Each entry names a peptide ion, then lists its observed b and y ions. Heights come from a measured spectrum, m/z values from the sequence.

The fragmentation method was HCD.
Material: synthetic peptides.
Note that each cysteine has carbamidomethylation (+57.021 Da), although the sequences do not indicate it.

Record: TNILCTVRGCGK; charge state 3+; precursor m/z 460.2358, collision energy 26
147.113 6 y1
204.134 2 y2
216.098 38 b2
329.182 5 b3
389.205 6 y7(2+)
421.186 4 y4
442.266 1 b4
469.221 93 y8(2+)
525.763 100 y9(2+)
577.287 2 y5
582.305 83 y10(2+)
639.326 21 y11(2+)
676.356 3 y6
777.404 9 y7
937.434 12 y8
1050.518 3 y9

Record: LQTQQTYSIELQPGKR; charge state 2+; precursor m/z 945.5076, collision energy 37
175.119 38 y1
242.150 54 b2
303.214 4 y2
343.198 17 b3
360.235 7 y3
457.288 100 y4
471.256 4 b4
585.347 20 y5
599.315 2 b5
698.431 36 y6
827.473 41 y7
940.557 27 y8
1027.589 58 y9
1190.653 47 y10
1291.700 48 y11
1419.759 25 y12
1530.780 6 b13
1547.818 9 y13
1648.865 14 y14

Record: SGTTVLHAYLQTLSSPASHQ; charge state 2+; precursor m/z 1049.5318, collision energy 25
284.135 40 y2
347.156 4 b4
371.167 26 y3
442.204 5 y4
446.225 21 b5
539.257 100 y5
559.309 17 b6
626.289 40 y6
696.367 59 b7
713.321 51 y7
767.405 66 b8
770.381 41 y14(2+)
826.405 21 y8
826.923 32 y15(2+)
876.457 9 y16(2+)
926.981 5 y17(2+)
927.453 43 y9
930.468 36 b9
976.497 46 b19(2+)
977.505 7 y18(2+)
1043.552 37 b10
1055.512 29 y10
1168.596 40 y11
1171.611 31 b11
1272.658 14 b12
1331.659 56 y12
1385.742 29 b13
1402.696 62 y13
1472.774 24 b14
1539.755 59 y14
1559.806 29 b15
1652.839 24 y15
1727.896 8 b17
1814.928 14 b18

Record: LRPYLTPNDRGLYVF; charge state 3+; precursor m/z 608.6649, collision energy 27
166.086 50 y1
265.155 14 y2
270.192 2 b2
322.200 1 b5(2+)
372.724 7 b6(2+)
428.218 1 y3
530.309 2 b4
540.777 9 y9(2+)
613.836 1 b10(2+)
643.393 7 b5
698.888 26 b12(2+)
744.440 10 b6
780.420 100 b13(2+)
829.954 95 b14(2+)
983.495 1 y8
1070.563 1 b9
1080.547 7 y9

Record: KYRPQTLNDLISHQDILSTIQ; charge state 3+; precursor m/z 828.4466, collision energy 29
147.076 100 y1
260.160 28 y2
501.280 7 b8(2+)
615.336 12 b10(2+)
847.952 9 b14(2+)
905.466 39 b15(2+)
905.981 36 y16(2+)
962.008 67 b16(2+)
1018.537 77 y18(2+)
1018.550 77 b17(2+)
1062.066 30 b18(2+)
1112.590 57 b19(2+)
1116.580 12 b9
1169.132 19 b20(2+)

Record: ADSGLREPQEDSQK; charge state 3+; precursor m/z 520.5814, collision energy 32
147.113 10 y1
187.071 36 b2
239.119 1 y4(2+)
274.103 3 b3
275.171 3 y2
331.125 2 b4
362.203 18 y3
365.180 1 b7(2+)
413.706 1 b8(2+)
416.196 5 y7(2+)
444.209 1 b5
477.230 9 y4
477.736 1 b9(2+)
542.257 1 b10(2+)
558.768 14 y9(2+)
599.770 1 b11(2+)
600.310 1 b6
606.273 12 y5
615.310 12 y10(2+)
643.820 30 y11(2+)
687.336 100 y12(2+)
729.353 2 b7
734.332 2 y6
744.850 27 y13(2+)
826.405 1 b8
831.384 5 y7
954.464 1 b9
960.427 1 y8
1083.506 1 b10
1116.528 1 y9

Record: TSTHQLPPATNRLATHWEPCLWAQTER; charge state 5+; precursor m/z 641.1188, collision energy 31
175.119 17 y1
189.087 4 b2
203.108 1 y3(2+)
267.138 3 y4(2+)
278.130 4 b5(2+)
302.656 4 y5(2+)
304.162 6 y2
334.672 4 b6(2+)
383.198 7 b7(2+)
395.696 4 y6(2+)
405.209 35 y3
427.194 9 b4
431.725 1 b8(2+)
496.935 1 b14(3+)
533.268 60 y4
555.252 26 b5
576.304 4 b16(3+)
580.779 16 y9(2+)
604.305 100 y5
633.305 3 y15(3+)
638.331 6 b17(3+)
668.336 37 b6
681.345 32 b18(3+)
709.381 1 b13(2+)
713.696 10 b19(3+)
744.900 5 b14(2+)
765.389 3 b7
767.039 33 b20(3+)
790.384 32 y6
795.423 9 b15(2+)
804.734 10 b21(3+)
813.066 10 y20(3+)
845.417 12 y21(3+)
863.953 9 b16(2+)
890.440 1 b23(3+)
903.468 8 y7
956.992 4 b17(2+)
1021.514 15 b18(2+)
1063.499 2 y8
1160.552 14 y9
1289.594 3 y10
1475.674 1 y11

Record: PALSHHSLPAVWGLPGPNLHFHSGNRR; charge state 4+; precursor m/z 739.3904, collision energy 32
169.097 10 b2
175.119 8 y1
251.646 1 y4(2+)
282.181 2 b3
322.169 1 b6(2+)
365.685 3 b7(2+)
369.213 1 b4
413.215 4 y10(3+)
422.227 7 b8(2+)
437.226 1 y7(2+)
445.566 3 y11(3+)
464.573 1 y12(3+)
470.754 6 b9(2+)
496.924 15 y13(3+)
502.284 1 y4
505.755 1 y8(2+)
506.272 25 b5
534.618 1 y14(3+)
555.806 10 b11(2+)
589.316 1 y5
611.325 1 b18(3+)
619.318 1 y10(2+)
643.331 4 b6
648.846 3 b12(2+)
667.845 5 y11(2+)
677.357 26 b13(2+)
696.356 9 y12(2+)
704.705 1 y19(3+)
726.375 1 y6
730.363 5 b7
733.899 3 b14(2+)
742.399 1 y20(3+)
744.882 100 y13(2+)
801.424 5 y14(2+)
829.935 27 y15(2+)
843.447 11 b8
873.444 1 y7
875.447 1 b25(3+)
922.974 18 y16(2+)
972.509 2 y17(2+)
973.026 3 b19(2+)
1008.027 2 y18(2+)
1011.537 5 b10
1056.554 3 y19(2+)
1110.605 7 b11
1156.612 1 y21(2+)
1353.706 1 b13
1466.790 1 b14

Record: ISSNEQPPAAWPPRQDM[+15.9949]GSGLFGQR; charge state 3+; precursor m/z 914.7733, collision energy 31
175.119 8 y1
201.123 8 b2
402.198 2 b4
531.241 9 b5
659.299 7 b6
677.373 2 y6
684.328 2 y12(2+)
732.854 4 y13(2+)
781.381 56 y14(2+)
821.426 4 y8
874.420 21 y15(2+)
909.939 8 y16(2+)
945.457 6 y17(2+)
968.462 8 y9
993.984 25 y18(2+)
995.479 2 b10
1042.510 100 y19(2+)
1106.539 9 y20(2+)
1171.061 4 y21(2+)
1181.559 4 b11
1211.547 2 y11
1271.598 2 y23(2+)

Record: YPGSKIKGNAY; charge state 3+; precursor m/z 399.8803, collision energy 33
182.081 100 y1
253.118 13 y2
261.123 6 b2
318.145 2 b3
405.177 5 b4
469.259 9 y9(2+)
473.261 4 b9(2+)
508.780 5 b10(2+)
517.785 23 y10(2+)
552.278 17 y5
665.362 8 y6
774.451 2 b7
793.457 3 y7
880.489 4 y8
937.510 10 y9

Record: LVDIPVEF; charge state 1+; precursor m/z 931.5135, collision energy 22
213.160 1 b2
295.129 4 y2
328.187 9 b3
394.197 1 y3
441.271 8 b4
491.250 100 y4
538.324 3 b5
604.334 4 y5
637.392 7 b6
719.361 1 y6
766.435 8 b7

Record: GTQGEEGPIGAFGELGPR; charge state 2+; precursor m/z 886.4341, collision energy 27
159.076 3 b2
175.119 1 y1
272.172 8 y2
287.135 5 b3
329.193 20 y3
344.156 8 b4
442.277 14 y4
473.199 11 b5
557.306 6 y11(2+)
571.320 5 y5
585.817 5 y12(2+)
602.242 12 b6
628.341 28 y6
650.338 4 y13(2+)
659.263 7 b7
743.370 6 y15(2+)
775.410 33 y7
807.400 16 y16(2+)
846.447 19 y8
857.923 2 y17(2+)
869.400 13 b9
903.468 95 y9
926.421 3 b10
997.458 6 b11
1016.552 6 y10
1113.605 69 y11
1144.527 4 b12
1170.627 100 y12
1299.669 50 y13
1330.591 2 b14
1428.712 10 y14
1443.675 3 b15
1485.733 25 y15
1500.697 1 b16

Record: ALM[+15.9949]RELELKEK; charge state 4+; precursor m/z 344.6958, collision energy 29
147.113 53 y1
185.128 41 b2
259.171 55 y4(2+)
276.155 46 y2
309.157 4 b5(2+)
348.873 5 y8(3+)
367.543 11 b9(3+)
380.234 5 y6(2+)
397.885 47 y9(3+)
404.250 100 y3
435.580 26 y10(3+)
517.334 71 y4
522.806 21 y8(2+)
596.324 42 y9(2+)
617.308 5 b5
646.377 38 y5
730.392 5 b6
759.461 4 y6

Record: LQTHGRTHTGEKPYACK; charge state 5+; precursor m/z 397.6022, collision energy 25
147.113 8 y1
242.150 24 b2
307.143 10 y2
311.167 3 b8(3+)
319.652 100 y5(2+)
351.839 14 y9(3+)
378.181 28 y3
383.699 5 y6(2+)
431.208 5 y11(3+)
466.246 10 b8(2+)
476.731 33 y8(2+)
502.249 73 y13(3+)
527.255 28 y9(2+)
541.244 35 y4
547.935 49 y14(3+)
581.618 21 y15(3+)
609.802 11 b11(2+)
638.297 60 y5